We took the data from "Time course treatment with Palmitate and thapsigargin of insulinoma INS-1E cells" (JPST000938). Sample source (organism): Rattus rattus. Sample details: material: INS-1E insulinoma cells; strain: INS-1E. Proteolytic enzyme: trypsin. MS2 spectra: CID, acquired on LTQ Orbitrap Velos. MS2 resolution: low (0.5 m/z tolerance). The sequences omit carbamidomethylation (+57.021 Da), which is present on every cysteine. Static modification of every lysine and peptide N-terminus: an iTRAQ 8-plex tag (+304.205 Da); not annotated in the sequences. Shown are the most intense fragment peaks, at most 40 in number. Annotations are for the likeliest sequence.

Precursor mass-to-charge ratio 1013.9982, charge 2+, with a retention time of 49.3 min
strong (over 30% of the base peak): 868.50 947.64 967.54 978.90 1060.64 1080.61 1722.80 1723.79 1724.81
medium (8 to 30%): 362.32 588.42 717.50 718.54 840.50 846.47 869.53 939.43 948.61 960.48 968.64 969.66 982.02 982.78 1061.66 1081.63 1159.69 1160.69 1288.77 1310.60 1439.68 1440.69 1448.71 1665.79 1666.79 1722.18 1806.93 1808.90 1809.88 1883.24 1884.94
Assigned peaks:
588.42: y6
717.50: y7
846.47: y8
947.64: y9
1060.64: y10
1159.69: y11
1288.77: y12
1448.71: y13
1665.79: y15
362.32: b1
868.50: b5
967.54: b6
1080.61: b7
1310.60: b9
1439.68: b10
840.50: a5
939.43: a6
718.54: y7+i
869.53: b5+i
948.61: y9+i
968.64: b6+i
1061.66: y10+i
1081.63: b7+i
1160.69: y11+i
1440.69: b10+i
1666.79: y15+i
Best hit: GGCCEVITEEASAALR (prob. 99%)
Formula: C75[13C]7H139N24[15N]O30S2
Calculated mass: 2025.9766 Da
Explained intensity: 59%
Cleavages seen: 9 of 15